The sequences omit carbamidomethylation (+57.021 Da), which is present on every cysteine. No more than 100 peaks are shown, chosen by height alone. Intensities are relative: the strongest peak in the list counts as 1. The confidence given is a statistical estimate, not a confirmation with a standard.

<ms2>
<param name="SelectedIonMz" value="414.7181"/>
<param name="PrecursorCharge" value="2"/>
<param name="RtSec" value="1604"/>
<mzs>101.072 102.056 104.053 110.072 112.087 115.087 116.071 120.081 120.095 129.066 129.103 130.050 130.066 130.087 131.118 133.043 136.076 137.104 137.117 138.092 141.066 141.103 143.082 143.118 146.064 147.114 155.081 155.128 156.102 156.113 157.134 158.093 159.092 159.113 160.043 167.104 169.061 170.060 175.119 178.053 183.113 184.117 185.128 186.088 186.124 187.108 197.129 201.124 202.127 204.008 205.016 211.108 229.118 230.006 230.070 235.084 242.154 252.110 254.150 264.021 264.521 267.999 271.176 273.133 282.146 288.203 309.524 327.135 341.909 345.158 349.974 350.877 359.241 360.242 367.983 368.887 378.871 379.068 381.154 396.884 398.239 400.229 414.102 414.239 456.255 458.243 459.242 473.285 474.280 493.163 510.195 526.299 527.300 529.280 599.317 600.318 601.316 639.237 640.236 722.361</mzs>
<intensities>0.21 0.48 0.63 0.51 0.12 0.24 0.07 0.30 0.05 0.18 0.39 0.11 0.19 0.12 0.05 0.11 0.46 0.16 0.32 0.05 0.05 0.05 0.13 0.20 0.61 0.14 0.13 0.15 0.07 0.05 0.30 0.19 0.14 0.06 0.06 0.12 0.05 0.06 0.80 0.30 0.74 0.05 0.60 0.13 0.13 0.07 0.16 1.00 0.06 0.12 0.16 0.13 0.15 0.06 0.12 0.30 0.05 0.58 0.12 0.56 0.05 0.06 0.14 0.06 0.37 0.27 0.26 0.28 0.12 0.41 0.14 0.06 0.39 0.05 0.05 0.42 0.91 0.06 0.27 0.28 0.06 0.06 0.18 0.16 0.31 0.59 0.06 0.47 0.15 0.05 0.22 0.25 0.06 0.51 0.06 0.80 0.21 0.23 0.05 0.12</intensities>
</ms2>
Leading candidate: EVAALCR[+10.0083] (prob. 0.99)
Precursor error: +2.1 ppm
Backbone bonds with an ion: 5 of 6
From protein: X-ray repair cross-complementing protein 6 (XRCC6, P12956)
Fragment ions: a1 at 102.056, imm. C(cam) at 133.043, y1 at 185.128, a2 at 201.124, a2 13C at 202.127, b2-H2O at 211.108, b2 at 229.118, b3-H2O at 282.146, y2 at 345.158, y3 at 458.243, y4 at 529.280, y5 at 600.318, y5 13C at 601.316

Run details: The study looks for host proteins near annexin A3 (ANXA3) in hepatitis C virus-infected hepatoma cells, using BioID2 proximity labeling with SILAC quantification. ANXA3-BioID2 or BioID2-only cells, HCV-infected or uninfected, were biotin-labeled. Recorded for this sample: organism: Homo sapiens; hepatitis C virus; strain: Huh7.5; material: cell lysate streptavidin pull-down; extract: biotinylated proteins, streptavidin enrichment, in-gel trypsin digest. The digest was prepared with trypsin. Peptides were fragmented with HCD and the spectra were recorded on Q Exactive.